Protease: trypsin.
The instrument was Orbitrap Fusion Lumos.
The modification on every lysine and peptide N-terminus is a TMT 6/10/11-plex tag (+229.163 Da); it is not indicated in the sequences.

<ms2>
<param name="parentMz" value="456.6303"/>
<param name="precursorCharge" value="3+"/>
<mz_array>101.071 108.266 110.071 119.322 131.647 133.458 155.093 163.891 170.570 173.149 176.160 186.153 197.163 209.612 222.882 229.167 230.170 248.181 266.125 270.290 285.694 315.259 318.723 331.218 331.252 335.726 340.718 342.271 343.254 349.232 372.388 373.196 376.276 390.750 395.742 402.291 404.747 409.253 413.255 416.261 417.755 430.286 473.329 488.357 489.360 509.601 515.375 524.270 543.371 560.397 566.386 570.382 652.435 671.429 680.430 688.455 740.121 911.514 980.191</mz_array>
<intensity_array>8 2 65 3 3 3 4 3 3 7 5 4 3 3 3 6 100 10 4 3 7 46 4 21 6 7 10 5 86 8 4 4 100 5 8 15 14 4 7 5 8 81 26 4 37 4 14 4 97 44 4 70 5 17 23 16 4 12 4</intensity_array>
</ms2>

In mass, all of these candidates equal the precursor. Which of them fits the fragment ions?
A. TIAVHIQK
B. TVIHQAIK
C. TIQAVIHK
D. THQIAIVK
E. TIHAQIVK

Answer: B

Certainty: 0.99
Fragment matches: imm(Q) at 101.071; imm(H) at 110.071; whole tag at 230.170; internal-HQ at 266.125; b1 at 331.218; b4++ at 340.718; y1 at 376.276; b5-H2O++ at 395.742; a2 at 402.291; b5++ at 404.747; b2 at 430.286; y2 at 489.360; a3 at 515.375; b3 at 543.371; y3 at 560.397; a4 at 652.435; y4-NH3 at 671.429; b4 at 680.430; y4 at 688.455